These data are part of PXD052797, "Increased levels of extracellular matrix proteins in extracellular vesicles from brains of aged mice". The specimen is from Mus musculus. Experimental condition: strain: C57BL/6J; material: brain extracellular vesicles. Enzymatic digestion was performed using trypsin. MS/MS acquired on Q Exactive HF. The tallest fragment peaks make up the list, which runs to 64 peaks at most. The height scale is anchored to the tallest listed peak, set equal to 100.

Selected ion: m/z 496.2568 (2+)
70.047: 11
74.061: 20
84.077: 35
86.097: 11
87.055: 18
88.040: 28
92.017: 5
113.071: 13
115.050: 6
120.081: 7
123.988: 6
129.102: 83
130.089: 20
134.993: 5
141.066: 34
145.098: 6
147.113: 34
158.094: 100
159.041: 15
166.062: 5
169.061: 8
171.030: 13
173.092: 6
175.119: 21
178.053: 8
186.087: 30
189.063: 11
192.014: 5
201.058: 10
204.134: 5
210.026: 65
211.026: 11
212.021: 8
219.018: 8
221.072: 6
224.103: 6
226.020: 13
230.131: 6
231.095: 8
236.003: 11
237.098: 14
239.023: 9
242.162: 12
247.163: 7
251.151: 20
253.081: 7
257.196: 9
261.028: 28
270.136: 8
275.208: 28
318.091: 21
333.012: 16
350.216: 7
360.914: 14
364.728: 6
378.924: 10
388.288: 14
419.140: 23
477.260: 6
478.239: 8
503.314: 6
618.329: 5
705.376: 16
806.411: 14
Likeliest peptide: NATSDDIKK
Est. probability: 99%
Formula: C40H70N12O17 | Monoisotopic mass: 990.4982 Da | Mass error: +0.9 ppm | Bonds covered: 6 of 8 | Protein: DnaJ homolog subfamily C member 5 (Dnajc5, P60904) | Measured neutral mass: 990.499 Da
Explained peaks: 74.061 immonium T; 86.097 immonium L/I; 87.055 a(1); 88.040 immonium D; 129.102 y(1)-H2O; 130.089 y(1)-NH3; 147.113 y(1); 158.094 a(2); 169.061 b(2)-NH3; 186.087 b(2); 257.196 y(2)-H2O; 275.208 y(2); 318.091 int SDD; 388.288 y(3); 419.140 int TSDD; 503.314 y(4); 705.376 y(6); 806.411 y(7)